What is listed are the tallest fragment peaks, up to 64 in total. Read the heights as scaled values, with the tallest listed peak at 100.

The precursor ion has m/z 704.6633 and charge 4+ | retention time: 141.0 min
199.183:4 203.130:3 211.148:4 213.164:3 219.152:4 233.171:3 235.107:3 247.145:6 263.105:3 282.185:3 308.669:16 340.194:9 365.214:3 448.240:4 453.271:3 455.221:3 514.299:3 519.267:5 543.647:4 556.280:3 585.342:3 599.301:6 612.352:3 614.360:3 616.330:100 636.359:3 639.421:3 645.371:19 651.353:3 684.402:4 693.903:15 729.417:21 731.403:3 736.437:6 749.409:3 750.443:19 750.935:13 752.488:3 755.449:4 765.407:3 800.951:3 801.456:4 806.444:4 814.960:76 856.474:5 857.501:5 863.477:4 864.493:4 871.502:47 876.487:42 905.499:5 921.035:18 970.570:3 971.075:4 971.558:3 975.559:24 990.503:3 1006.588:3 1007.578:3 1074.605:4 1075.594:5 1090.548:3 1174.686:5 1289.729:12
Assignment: KAQLVVIAHDVDPIELVVFLPALC[Carbamidomethyl]R [0.99]
Molecular formula: C130H215N33O34S
Calculated monoisotopic mass: 2814.5830 Da
Precursor mass error: +14.6 ppm
Explained intensity: 79%
Bonds covered: 14 of 24
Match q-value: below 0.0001
From protein: Large ribosomal subunit protein eL8 (RPL7A, P62424)
Protein positions: 151-175
Residues the ladder does not order: K1-V6, A8-V11, L23-R25
Peaks accounted for:
199.183 4 unknown
203.130 3 unknown
211.148 4 int(PI)
213.164 3 unknown
219.152 4 int(VF-CO)
233.171 3 unknown
235.107 3 unknown
247.145 6 int(VF)
263.105 3 unknown
282.185 3 int(LPA)
308.669 16 y5++
340.194 9 unknown
365.214 3 y6++
448.240 4 y3+
453.271 3 unknown
455.221 3 int(DPIE)
514.299 3 unknown
519.267 5 y4+
543.647 4 b15+++
556.280 3 unknown
585.342 3 unknown
599.301 6 y5-NH3+
612.352 3 unknown
614.360 3 b17+++
616.330 100 y5+
636.359 3 b12-H2O++
639.421 3 b6+
645.371 19 b12++
651.353 3 unknown
684.402 4 unknown
693.903 15 b13++
729.417 21 y6+
731.403 3 unknown
736.437 6 unknown
749.409 3 unknown
750.443 19 b14++
750.935 13 unknown
752.488 3 b7+
755.449 4 y13-NH3++
765.407 3 unknown
800.951 3 unknown
801.456 4 unknown
806.444 4 b15-NH3++
814.960 76 b15++
856.474 5 unknown
857.501 5 unknown
863.477 4 unknown
864.493 4 unknown
871.502 47 b16++
876.487 42 y7+
905.499 5 unknown
921.035 18 b17++
970.570 3 b18++
971.075 4 b18++ isotope
971.558 3 unknown
975.559 24 y8+
990.503 3 unknown
1006.588 3 unknown
1007.578 3 unknown
1074.605 4 y9+
1075.594 5 unknown
1090.548 3 unknown
1174.686 5 b11+
1289.729 12 b12+

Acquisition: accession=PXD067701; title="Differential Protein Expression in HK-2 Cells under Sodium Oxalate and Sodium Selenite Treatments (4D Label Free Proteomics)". Species: Homo sapiens. Experimental condition: strain: HK-2; material: cells. Protease for the digest: trypsin. Instrument: Q Exactive, HCD.